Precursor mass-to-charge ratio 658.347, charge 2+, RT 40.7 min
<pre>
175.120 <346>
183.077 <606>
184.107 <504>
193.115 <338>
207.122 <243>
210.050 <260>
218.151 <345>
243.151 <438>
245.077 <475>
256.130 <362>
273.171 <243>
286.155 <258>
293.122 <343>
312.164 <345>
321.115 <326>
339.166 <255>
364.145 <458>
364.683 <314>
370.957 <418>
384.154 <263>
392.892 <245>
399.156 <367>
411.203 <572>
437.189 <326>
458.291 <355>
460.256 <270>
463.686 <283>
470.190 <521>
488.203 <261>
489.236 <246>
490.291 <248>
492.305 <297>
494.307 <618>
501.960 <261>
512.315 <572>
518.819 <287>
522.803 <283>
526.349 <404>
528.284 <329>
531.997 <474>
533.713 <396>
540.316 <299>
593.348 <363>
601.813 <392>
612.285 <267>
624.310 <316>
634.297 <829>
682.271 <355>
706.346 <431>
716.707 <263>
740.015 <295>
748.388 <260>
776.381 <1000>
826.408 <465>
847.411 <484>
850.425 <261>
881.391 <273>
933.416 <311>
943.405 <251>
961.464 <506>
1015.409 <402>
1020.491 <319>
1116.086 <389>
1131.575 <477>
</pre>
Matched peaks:
y2+ 218.151
y6+ 634.297
y8+ 776.381
y9+ 847.411
y10+ 961.464
y12+ 1131.575
y13++ 601.813
b6+ 540.316
b7-H2O+ 593.348
Rank 1: LALGNAAADATEAK, high
Modifications: none
Monoisotopic mass: 1314.6779 Da
Matched intensity: 20%
Bonds covered: 7 of 13
Protein match: Laminin subunit gamma-1 (Lamc1, P02468)
Residues: 1408-1421
Protein's organism: Mus musculus
Measured neutral mass: 1314.679 Da
Peptide ends: one end was not made by the enzyme

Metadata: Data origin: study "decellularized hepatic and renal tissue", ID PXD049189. Origin (species): Mus musculus. Proteolysis: trypsin. Instrument of acquisition: impact II.